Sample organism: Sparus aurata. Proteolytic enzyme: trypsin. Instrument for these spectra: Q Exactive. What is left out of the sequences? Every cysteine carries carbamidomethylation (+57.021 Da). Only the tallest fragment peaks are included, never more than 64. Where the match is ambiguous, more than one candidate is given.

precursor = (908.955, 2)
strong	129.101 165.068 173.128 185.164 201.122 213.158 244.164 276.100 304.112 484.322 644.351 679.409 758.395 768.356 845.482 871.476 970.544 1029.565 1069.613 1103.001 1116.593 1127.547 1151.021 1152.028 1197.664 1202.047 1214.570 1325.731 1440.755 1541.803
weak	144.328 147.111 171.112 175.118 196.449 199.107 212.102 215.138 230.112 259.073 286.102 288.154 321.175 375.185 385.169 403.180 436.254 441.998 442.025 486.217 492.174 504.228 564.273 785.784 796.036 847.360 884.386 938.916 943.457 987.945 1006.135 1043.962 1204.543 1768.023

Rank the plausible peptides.
M[+15.9949]QTDQQVVINCPIVR - near certain, 99%

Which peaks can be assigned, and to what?
y1 175.118, b2-CH4SO 212.102, b2-NH3 259.073, b2 276.100, y4 484.322, b4 492.174, y5 644.351, y6 758.395, b7 847.360, y7 871.476, y8 970.544, y9 1069.613, y10 1197.664, y11 1325.731, y12 1440.755, y13 1541.803

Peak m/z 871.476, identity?
The peak at m/z 871.476 is y7: the last 7 residues (INCPIVR), charge 1+.

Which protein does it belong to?
Vasodilator-stimulated phosphoprotein (vaspb, A0A671V2Q8), residues 54 to 68.

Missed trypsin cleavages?
No site was missed.